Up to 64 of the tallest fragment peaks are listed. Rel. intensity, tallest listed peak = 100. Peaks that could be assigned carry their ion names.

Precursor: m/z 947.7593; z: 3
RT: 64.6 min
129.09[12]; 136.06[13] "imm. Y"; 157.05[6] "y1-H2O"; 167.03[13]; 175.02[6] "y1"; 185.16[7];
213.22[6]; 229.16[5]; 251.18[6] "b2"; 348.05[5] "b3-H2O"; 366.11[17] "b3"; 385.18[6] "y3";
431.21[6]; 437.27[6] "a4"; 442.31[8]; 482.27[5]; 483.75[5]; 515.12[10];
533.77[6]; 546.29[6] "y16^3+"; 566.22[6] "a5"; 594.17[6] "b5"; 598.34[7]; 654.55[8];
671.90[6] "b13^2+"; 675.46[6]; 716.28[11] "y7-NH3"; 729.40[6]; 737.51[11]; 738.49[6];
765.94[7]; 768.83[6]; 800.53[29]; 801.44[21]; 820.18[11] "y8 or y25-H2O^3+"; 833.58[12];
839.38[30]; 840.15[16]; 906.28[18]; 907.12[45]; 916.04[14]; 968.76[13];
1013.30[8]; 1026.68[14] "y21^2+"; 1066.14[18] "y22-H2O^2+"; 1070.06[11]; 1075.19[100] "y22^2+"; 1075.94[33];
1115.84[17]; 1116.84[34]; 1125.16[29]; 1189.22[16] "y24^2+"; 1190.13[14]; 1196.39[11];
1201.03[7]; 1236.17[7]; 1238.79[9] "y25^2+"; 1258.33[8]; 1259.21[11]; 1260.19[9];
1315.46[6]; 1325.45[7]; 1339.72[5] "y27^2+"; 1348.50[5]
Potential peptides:
* YSDVEVPASVTGHSFASDGDSGTCSPLR [0.90]
Mods: none
Calculated monoisotopic mass: 2840.2559 Da
Precursor error: +0.1 ppm
Matched intensity: 33%
Order taken from the database: A8-G12, S14-S25, P26-L27

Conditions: Organism of origin: Mus musculus. Cleaved with trypsin. Measured on Orbitrap Fusion (HCD). Low-resolution MS/MS; allow 0.5 m/z on fragment masses.